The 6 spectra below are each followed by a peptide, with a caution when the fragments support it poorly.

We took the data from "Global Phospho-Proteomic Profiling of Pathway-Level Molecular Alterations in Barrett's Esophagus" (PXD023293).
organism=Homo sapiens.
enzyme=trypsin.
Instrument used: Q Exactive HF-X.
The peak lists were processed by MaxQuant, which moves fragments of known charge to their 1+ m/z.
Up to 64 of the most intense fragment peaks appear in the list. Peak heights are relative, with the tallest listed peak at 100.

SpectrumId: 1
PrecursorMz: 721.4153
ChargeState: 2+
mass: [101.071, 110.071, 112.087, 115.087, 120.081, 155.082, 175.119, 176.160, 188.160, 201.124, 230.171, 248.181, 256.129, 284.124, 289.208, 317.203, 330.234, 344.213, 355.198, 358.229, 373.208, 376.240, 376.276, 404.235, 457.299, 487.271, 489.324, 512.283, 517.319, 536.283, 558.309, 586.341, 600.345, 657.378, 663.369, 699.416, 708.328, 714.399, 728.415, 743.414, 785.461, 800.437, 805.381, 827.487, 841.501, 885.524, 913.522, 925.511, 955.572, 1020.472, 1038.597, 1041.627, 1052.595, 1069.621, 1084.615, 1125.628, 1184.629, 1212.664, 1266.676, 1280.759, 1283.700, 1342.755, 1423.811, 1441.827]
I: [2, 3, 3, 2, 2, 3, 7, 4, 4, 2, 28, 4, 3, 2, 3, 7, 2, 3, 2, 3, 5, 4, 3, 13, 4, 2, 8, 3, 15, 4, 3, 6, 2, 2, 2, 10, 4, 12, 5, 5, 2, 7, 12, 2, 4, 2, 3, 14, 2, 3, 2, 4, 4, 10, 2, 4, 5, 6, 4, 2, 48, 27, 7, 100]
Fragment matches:
- p, 1441.827
- intact tag, 230.171
- b(3), 517.319
- y(9), 925.511
- b(2), 404.235
- b(8), 1069.621
- y(7), 699.416
- a(3), 489.324
- b(1), 317.203
- b(6), 800.437
- y(4), 373.208
- b(5), 743.414
- y(11), 1125.628
- b(8)-NH3, 1052.595
- a(2), 376.240
- a(8), 1041.627
- int PGT, 256.129
- a(1), 289.208
- y(5)-NH3, 512.283
- R-NH3 immonium, 112.087
- b(7), 913.522
- y(2)-H2O, 201.124
- y(10), 1038.597
- y(4)-H2O, 355.198
- a(7), 885.524
- int PEG, 284.124
Match: [TMT6plex]-SSLPEGIRPGTV (99%)

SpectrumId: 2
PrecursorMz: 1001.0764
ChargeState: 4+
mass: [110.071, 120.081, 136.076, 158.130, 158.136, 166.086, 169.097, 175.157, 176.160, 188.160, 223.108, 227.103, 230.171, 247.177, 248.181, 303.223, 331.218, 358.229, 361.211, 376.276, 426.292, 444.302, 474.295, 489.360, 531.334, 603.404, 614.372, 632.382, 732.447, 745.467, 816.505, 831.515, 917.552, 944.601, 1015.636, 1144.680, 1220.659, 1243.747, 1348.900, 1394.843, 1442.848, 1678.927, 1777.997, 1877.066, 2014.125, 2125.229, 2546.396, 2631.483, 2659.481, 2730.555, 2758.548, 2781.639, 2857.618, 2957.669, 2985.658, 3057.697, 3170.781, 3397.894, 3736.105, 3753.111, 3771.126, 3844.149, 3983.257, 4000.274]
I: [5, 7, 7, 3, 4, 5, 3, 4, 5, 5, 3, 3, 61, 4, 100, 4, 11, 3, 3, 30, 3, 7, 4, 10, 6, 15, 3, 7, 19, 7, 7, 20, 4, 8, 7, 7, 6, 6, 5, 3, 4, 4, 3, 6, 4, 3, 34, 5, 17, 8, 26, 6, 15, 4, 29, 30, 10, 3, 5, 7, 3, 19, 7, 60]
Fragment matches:
- intact tag, 230.171
- y(1), 376.276
- b(1), 331.218
- b(5), 745.467
- b(6), 816.505
- b(2), 444.302
- b(4), 632.382
- b(10), 1220.659
- b(3), 531.334
- H immonium, 110.071
- b(7), 917.552
- a(1), 303.223
- b(2)-H2O, 426.292
- b(4)-H2O, 614.372
Match: [TMT6plex]-TLSTIATSTDAASVVHSTDLVVEAIVENLK[TMT6plex]VK[TMT6plex] at M+2 (85%); [TMT6plex]-TLSTIATSTDAASVVHSTDLVVEAIVEN[Deamidated]LK[TMT6plex]VK[TMT6plex] at M+1 (5%)

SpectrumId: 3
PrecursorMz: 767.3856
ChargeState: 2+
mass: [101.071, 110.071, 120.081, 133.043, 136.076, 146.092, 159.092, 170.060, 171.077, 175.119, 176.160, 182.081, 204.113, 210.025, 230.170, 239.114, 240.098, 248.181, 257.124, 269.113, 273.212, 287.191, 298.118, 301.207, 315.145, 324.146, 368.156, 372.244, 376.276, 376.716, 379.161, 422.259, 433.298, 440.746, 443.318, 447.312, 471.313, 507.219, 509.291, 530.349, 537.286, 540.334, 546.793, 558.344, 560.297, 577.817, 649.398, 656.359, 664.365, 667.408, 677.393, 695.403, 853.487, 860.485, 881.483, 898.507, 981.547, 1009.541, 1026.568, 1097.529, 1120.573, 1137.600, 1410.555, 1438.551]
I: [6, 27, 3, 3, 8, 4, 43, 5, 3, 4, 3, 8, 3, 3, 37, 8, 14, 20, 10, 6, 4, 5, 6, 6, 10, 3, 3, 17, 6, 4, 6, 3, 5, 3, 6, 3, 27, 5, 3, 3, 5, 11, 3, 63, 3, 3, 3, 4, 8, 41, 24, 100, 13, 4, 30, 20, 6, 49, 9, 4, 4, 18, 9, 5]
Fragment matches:
- b(5), 695.403
- b(4), 558.344
- b(7), 1009.541
- W immonium, 159.092
- a(5), 667.408
- intact tag, 230.170
- b(6), 881.483
- H immonium, 110.071
- b(3), 471.313
- b(5)-H2O, 677.393
- b(8), 1137.600
- b(2), 372.244
- a(6), 853.487
- b(4)-H2O, 540.334
- int WQ, 315.145
- int QQ, 257.124
- y(1), 182.081
- Y immonium, 136.076
- Q immonium, 101.071
- y(2), 269.113
- a(7), 981.547
- b(1), 301.207
- y(3)-H2O, 379.161
- a(3), 443.318
- y(4)-H2O, 507.219
- a(1), 273.212
- b(8)-NH3, 1120.573
- int HW, 324.146
- a(4), 530.349
- b(8)-H2O++, 560.297
Match: [TMT6plex]-AAVSHWQQQSY (99%)

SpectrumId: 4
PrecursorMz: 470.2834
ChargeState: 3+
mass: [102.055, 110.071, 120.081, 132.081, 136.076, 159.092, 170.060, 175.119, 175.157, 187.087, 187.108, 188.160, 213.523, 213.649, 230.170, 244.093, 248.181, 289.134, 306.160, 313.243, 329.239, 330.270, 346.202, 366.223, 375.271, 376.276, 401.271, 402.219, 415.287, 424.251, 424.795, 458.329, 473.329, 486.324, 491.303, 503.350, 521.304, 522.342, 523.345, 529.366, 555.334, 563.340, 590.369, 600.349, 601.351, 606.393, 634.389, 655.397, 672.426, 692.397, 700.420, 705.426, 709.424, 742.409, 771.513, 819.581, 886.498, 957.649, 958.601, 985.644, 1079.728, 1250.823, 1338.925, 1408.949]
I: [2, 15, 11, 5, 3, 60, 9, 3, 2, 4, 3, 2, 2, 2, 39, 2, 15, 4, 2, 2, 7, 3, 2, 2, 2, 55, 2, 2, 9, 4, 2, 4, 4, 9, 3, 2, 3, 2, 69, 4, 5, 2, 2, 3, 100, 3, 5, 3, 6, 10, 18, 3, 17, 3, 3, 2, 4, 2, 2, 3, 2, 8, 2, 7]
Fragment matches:
- b(4), 601.351
- y(2), 523.345
- W immonium, 159.092
- y(1), 376.276
- intact tag, 230.170
- b(5), 700.420
- y(3), 709.424
- F immonium, 120.081
- y(3)-NH3, 692.397
- b(3), 486.324
- b(2), 415.287
- a(5), 672.426
- b(6), 886.498
- a(3), 458.329
- a(1), 330.270
- int GAD, 244.093
Match: K[TMT6plex]GADVWFK[TMT6plex] (80%); [TMT6plex]-KGADVWFK[TMT6plex] (10%)

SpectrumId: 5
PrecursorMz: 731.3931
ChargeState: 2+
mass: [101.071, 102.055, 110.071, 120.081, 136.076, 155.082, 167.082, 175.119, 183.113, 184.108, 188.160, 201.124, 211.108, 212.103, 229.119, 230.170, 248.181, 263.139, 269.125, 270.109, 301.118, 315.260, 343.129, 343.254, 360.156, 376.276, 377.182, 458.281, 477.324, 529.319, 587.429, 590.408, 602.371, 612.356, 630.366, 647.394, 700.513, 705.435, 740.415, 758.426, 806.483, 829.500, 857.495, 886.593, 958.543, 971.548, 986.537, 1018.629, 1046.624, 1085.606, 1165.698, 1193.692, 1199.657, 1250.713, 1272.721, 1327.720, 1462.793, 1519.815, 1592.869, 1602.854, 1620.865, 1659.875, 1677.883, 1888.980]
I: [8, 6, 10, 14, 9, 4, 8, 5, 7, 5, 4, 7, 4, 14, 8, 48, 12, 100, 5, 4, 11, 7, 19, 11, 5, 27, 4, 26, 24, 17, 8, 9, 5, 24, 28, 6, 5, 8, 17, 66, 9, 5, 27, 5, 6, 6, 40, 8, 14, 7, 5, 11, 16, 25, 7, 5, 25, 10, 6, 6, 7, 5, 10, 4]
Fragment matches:
- y(2), 263.139
- b(5), 758.426
- intact tag, 230.170
- b(7), 986.537
- b(4), 630.366
- b(6), 857.495
- b(2), 458.281
- b(4)-H2O, 612.356
- b(3), 529.319
- b(5)-H2O, 740.415
- b(9), 1199.657
- int NP, 212.103
- F immonium, 120.081
- b(1), 343.254
- int VE, 229.119
- Q immonium, 101.071
- a(1), 315.260
- int VE-CO, 201.124
- b(8), 1085.606
- E immonium, 102.055
- a(7), 958.543
- y(3)-NH3, 360.156
- int NP-CO, 184.108
- a(6), 829.500
- a(4), 602.371
- y(3), 377.182
- int VE-H2O, 211.108
Match: [TMT6plex]-IDATQVEVNPF (99%)

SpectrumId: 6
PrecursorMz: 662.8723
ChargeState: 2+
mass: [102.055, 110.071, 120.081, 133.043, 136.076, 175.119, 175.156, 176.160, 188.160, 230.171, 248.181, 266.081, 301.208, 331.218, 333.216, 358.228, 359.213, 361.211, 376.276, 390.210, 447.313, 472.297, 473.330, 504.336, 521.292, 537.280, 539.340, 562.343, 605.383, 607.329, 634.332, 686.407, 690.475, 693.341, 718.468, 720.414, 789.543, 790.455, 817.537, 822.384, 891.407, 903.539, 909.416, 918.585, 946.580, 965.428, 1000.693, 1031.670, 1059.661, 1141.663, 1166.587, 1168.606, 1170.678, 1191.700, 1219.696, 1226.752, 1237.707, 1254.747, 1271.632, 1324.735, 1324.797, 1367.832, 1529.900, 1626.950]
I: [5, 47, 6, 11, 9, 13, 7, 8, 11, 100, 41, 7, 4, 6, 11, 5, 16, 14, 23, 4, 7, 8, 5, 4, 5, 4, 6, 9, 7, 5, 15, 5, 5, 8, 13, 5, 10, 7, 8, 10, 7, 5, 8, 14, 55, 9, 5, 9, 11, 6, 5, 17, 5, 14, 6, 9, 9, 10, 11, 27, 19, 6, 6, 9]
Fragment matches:
- intact tag, 230.171
- b(4), 946.580
- p, 1324.735
- b(1), 361.211
- a(4), 918.585
- a(6), 1191.700
- b(2), 718.468
- C(cam) immonium, 133.043
- b(5), 1059.661
- a(1), 333.216
- a(3), 789.543
- a(5), 1031.670
- b(3), 817.537
- y(2), 266.081
- b(6), 1219.696
- E immonium, 102.055
- a(2), 690.475
Match: [TMT6plex]-MK[TMT6plex]VELC[Carbamidomethyl]S (95%)